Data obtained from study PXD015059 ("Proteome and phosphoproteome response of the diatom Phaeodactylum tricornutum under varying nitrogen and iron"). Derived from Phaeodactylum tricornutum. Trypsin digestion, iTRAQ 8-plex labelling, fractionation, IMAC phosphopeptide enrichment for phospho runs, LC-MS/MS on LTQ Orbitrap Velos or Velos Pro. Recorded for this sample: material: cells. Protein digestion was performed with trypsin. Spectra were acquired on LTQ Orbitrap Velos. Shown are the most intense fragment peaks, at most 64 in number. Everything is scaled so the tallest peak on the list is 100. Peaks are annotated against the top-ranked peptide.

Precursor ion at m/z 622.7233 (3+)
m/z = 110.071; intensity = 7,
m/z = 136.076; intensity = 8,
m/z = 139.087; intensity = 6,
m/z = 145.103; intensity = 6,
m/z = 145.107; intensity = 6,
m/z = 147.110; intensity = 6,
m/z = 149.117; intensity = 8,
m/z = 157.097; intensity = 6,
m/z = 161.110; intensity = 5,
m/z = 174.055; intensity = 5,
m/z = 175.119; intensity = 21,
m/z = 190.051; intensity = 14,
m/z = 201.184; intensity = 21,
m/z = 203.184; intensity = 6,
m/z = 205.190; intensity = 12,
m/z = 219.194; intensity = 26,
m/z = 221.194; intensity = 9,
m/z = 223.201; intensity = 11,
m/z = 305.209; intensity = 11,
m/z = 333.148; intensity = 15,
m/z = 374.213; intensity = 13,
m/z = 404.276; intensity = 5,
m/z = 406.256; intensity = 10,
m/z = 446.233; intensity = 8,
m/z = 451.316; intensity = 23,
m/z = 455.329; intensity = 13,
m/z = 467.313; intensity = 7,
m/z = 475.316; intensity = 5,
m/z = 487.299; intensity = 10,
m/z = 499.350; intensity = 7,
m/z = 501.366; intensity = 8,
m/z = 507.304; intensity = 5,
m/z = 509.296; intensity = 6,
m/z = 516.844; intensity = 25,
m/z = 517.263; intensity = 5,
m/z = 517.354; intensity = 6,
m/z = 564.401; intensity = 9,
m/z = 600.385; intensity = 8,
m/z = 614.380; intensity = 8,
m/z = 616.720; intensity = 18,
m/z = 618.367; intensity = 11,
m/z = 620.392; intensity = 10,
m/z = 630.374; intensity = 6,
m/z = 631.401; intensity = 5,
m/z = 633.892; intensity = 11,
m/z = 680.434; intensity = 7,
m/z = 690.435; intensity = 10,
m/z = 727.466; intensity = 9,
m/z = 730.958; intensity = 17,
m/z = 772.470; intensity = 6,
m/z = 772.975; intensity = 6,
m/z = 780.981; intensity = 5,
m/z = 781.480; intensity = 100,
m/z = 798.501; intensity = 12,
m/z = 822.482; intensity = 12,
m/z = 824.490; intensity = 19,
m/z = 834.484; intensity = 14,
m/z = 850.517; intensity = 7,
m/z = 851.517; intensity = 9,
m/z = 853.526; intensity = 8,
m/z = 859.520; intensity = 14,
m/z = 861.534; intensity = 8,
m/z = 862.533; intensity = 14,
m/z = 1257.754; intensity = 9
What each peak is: 516.844 [y7++]; 175.119 [y1]; 616.720 [precursor-H2O+++]; 730.958 [y11++]; 834.484 [b5]; 374.213 [y4]; 633.892 [b6++]; 487.299 [y5]; 690.435 [b7++]; 406.256 [b1]; 620.392 [b3]; 600.385 [y6]; 680.434 [y10++]; 507.304 [b2]
Proposed peptides:
#1 (itraq8)-TTLVDK(itraq8)LLGAAR, probability 99%
Modifications: an iTRAQ 8-plex tag on the N-terminus and an iTRAQ 8-plex tag on K6 | Calculated monoisotopic mass: 1865.1560 Da | Precursor error: -4.2 ppm | Share of listed intensity explained: 24% | Cleavages seen: 8 of 11